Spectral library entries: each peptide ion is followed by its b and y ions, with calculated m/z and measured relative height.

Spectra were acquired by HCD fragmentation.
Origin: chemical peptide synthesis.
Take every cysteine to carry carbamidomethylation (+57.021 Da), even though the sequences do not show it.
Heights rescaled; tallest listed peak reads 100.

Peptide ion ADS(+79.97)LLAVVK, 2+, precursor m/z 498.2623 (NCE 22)
```
    147.113; 40 y1
    187.071; 63 b2
    246.181; 52 y2
    345.250; 27 y3
    354.070; 20 b3
    405.230; 2 y7^2
    416.287; 79 y4
    462.744; 29 y8^2
    467.154; 3 b4
    529.371; 100 y5
    580.238; 9 b5
    642.455; 31 y6
    651.275; 5 b6
    750.343; 10 b7
    809.453; 67 y7
    849.412; 4 b8
    924.480; 13 y8
```

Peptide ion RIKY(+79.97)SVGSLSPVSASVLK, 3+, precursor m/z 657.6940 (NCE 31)
```
    147.113; 21 y1
    260.197; 8 y2
    400.747; 47 y8^2
    442.723; 3 b7^2
    444.263; 11 y9^2
    486.239; 15 b8^2
    517.334; 5 y5
    542.781; 5 b9^2
    586.297; 18 b10^2
    604.366; 27 y6
    703.435; 14 y7
    728.349; 5 b5
    800.488; 100 y8
    827.418; 5 b6
    884.439; 9 b7
    887.520; 59 y9
    971.471; 9 b8
    1000.604; 10 y10
    1084.555; 10 b9
    1144.657; 13 y12
    1171.587; 5 b10
```

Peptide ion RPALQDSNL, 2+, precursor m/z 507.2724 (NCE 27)
```
    132.102; 33 y1
    246.145; 29 y2
    254.161; 19 b2
    283.674; 11 b5^2
    325.198; 13 b3
    333.177; 5 y3
    341.188; 22 b6^2
    384.704; 23 b7^2
    438.282; 48 b4
    441.725; 23 b8^2
    448.204; 3 y4
    566.341; 64 b5
    576.262; 4 y5
    681.368; 60 b6
    768.400; 73 b7
    882.443; 100 b8
```

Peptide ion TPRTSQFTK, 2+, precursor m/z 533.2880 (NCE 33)
```
    147.113; 100 y1
    199.108; 7 b2
    248.160; 63 y2
    336.177; 13 b6^2
    395.229; 13 y3
    409.711; 11 b7^2
    482.764; 21 y8^2
    543.289; 19 b5
    671.347; 86 b6
    711.367; 12 y6
    818.416; 75 b7
    919.463; 37 b8
```

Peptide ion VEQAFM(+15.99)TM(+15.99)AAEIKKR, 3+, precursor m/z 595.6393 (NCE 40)
```
    175.119; 85 y1
    229.118; 69 b2
    272.700; 7 y4^2
    303.214; 35 y2
    337.221; 2 y5^2
    357.177; 20 b3
    372.740; 12 y6^2
    408.259; 12 y7^2
    428.214; 7 b4
    431.309; 56 y3
    481.776; 13 y8^2
    532.300; 20 y9^2
    544.393; 60 y4
    575.282; 2 b5
    605.818; 12 y10^2
    673.436; 63 y5
    679.352; 6 y11^2
    714.871; 4 y12^2
    744.473; 78 y6
    815.510; 100 y7
    962.545; 17 y8
    1063.593; 18 y9
```

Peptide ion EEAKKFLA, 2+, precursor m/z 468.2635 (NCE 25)
```
    203.139; 38 y2
    259.092; 51 b2
    339.221; 53 y6^2
    350.207; 13 y3
    403.742; 51 y7^2
    423.740; 44 b7^2
    478.302; 31 y4
    586.320; 13 b5
    606.397; 22 y5
    677.434; 100 y6
    733.388; 18 b6
    806.477; 11 y7
```

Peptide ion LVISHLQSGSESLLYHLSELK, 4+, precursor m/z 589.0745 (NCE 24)
```
    147.113; 1 y1
    213.160; 19 b2
    260.197; 4 y2
    501.785; 1 y8^2
    588.981; 1 b16^3
    589.356; 1 y5
    601.843; 2 y10^2
    647.674; 6 y17^3
    676.685; 12 y18^3
    709.880; 2 y12^2
    714.379; 100 y19^3
    726.414; 2 y6
    738.391; 2 y13^2
    747.402; 16 y20^3
    781.907; 5 y14^2
    845.936; 3 y15^2
    889.478; 3 y7
    902.478; 2 y16^2
    1002.562; 2 y8
```

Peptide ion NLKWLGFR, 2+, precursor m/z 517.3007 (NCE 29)
```
    175.119; 7 y1
    322.187; 2 y2
    356.229; 12 b3
    379.209; 24 y3
    403.737; 3 y6^2
    460.279; 4 y7^2
    492.293; 23 y4
    542.309; 11 b4
    655.393; 3 b5
    678.372; 100 y5
```